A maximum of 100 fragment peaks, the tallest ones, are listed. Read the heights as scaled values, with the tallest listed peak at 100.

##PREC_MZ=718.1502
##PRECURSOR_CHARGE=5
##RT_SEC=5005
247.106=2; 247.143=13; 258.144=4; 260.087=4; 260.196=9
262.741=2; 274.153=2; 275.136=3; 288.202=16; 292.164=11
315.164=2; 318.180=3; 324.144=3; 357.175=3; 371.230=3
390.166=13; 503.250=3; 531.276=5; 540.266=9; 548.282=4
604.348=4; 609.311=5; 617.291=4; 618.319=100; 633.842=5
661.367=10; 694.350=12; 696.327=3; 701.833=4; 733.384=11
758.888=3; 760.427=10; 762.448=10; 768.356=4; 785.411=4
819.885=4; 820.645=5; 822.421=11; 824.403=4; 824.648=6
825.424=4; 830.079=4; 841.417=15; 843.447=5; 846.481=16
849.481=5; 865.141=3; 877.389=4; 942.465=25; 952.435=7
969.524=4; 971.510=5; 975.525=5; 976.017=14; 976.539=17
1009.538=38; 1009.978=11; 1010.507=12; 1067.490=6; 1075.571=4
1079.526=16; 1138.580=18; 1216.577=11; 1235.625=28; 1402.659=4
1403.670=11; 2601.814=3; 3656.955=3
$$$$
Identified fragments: 274.15 -> b2-H2O, 275.14 -> b2-NH3, 288.20 -> y2, 292.16 -> b2, 357.18 -> NEL internal, 371.23 -> EKI internal, 503.25 -> YPIE internal, 540.27 -> y8^2, 633.84 -> b11^2, 694.35 -> y5, 701.83 -> y10^2, 822.42 -> y12^2, 825.42 -> b7, 841.42 -> y6, 942.47 -> y7, 1009.98 -> y15^2, 1067.49 -> y16^2, 1079.53 -> y8, 1216.58 -> y9, 1402.66 -> y10, 1403.67 -> y10 iso1
Candidate: KYPIEHGIITNWDDMEKIWHHTFYNELR at M+1 - 0.85 / KYPIEHGIITN[Deamidated]WDDMEKIWHHTFYNELR - 0.05
Formula: C166H237N43O45S; Monoisotopic mass: 3584.7299 Da; Matched intensity: 29%; Backbone bonds with an ion: 13 of 27; Neutral mass: 3585.715 Da (M+1 peak); Residues whose order the peaks leave open: K1-Y2, P3-G7, I8-N11, D14-E16, K17-I18, Y24-E26, L27-R28

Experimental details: Organism of origin: Homo sapiens. Recorded for this sample: clinical group: rheumatoid arthritis; material: CD4+ T cells; method: LC-MS/MS Q Exactive. The data were collected using HCD fragmentation.